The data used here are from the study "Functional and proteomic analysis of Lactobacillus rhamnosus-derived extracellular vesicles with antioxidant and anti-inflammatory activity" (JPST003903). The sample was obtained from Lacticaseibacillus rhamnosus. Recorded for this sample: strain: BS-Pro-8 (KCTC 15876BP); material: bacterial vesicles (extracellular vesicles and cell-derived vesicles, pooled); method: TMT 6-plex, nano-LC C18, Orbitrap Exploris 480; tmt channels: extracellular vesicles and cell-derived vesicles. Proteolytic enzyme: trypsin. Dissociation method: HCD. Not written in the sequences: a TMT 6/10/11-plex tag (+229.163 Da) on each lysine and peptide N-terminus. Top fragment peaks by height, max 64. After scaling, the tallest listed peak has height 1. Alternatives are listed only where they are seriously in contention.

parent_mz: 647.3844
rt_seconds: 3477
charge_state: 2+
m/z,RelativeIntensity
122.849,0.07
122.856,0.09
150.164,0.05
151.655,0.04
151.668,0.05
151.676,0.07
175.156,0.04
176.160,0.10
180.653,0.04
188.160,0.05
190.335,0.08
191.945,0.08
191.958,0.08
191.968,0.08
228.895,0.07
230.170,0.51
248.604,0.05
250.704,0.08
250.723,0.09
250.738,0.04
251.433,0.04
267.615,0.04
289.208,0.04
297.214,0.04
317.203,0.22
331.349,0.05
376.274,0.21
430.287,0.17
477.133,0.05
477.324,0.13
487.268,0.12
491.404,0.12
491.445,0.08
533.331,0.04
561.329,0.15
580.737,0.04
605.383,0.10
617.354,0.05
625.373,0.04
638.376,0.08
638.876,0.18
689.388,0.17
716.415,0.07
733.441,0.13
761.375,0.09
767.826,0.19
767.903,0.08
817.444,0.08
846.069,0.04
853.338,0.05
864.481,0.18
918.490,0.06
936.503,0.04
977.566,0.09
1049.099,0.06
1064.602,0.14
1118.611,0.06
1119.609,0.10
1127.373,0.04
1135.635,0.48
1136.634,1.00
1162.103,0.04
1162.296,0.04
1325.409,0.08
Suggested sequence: SLMQQTK, probability 99%
Chemical formula: C50[13C]8H102N12[15N]2O16S | Precursor mass error: +1.1 ppm | Species: Lacticaseibacillus rhamnosus | Residues whose order the peaks leave open: none
Fragment ions:
376.274: y1
477.324: y2
605.383: y3
733.441: y4
864.481: y5
977.566: y6
317.203: b1
430.287: b2
561.329: b3
689.388: b4
817.444: b5
918.490: b6
716.415: y4-NH3
289.208: a1
533.331: a3
638.376: precursor-H2O^2+
638.876: precursor-NH3^2+
230.170: cleaved tag